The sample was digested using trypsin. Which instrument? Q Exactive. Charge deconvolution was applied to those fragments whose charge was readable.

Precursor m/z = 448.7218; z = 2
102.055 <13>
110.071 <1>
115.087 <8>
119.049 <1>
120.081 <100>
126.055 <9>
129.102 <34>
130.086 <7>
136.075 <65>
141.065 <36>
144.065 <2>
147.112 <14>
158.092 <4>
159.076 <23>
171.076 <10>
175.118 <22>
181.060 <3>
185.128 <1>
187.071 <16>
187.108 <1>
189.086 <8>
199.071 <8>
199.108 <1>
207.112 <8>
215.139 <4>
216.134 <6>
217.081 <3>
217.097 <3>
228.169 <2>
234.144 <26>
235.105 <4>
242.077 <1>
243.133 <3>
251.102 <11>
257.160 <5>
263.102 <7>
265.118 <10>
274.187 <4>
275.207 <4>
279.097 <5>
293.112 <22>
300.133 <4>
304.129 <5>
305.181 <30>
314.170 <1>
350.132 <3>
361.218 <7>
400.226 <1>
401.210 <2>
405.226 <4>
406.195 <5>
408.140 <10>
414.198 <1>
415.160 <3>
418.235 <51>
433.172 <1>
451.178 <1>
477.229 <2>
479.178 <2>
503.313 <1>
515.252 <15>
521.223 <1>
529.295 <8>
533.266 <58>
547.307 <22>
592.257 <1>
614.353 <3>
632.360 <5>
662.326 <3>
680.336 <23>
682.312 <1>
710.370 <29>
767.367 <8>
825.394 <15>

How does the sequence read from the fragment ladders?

Precursor m/z = 448.7218, charge = 2+, neutral mass = 895.429 Da.

y ladder, starting at 19.018 for water plus a proton, read from the C-terminus:
y1 147.112: +128.094 = K
y2 234.144: +87.032 = S
y3 305.181: +71.037 = A
y5 547.307: +242.126 = a gap, perhaps E + L/I, or K + N
y6 710.370: +163.063 = Y
y7 825.394: +115.024 = D
The whole peptide (MH+) lies 71.04 above the last y ion, matching A

The b series goes from the N-terminus, and its starting value is a proton (1.007):
b ion 187.071: +186.064 = a gap, perhaps W, or A + D, or E + G
b ion 350.132: +163.061 = Y
b ion 479.178: +129.046 = E
b ion 592.257: +113.079 = L/I
Subtract the last b ion from the whole peptide (MH+, less water): 286.17 = an unread stretch

Answer: the peptide is ADYEIASK, with calculated mass 895.429 Da. Note that the steps do not separate L from I.

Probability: 99%
Peak annotations: y1 (147.11), y2 (234.14), y3 (305.18), y5 (547.31), y6 (710.37), y7 (825.39), b2 (187.07), b3 (350.13), b4 (479.18), b5 (592.26), y1-H2O (129.10), y1-NH3 (130.09), y2-H2O (216.13), y5-H2O (529.30), a2 (159.08), a4 (451.18), internal EIA (314.17), internal YEI (406.20), internal DYE (408.14), internal DYEI (521.22), imm. E (102.06), imm. Y (136.08)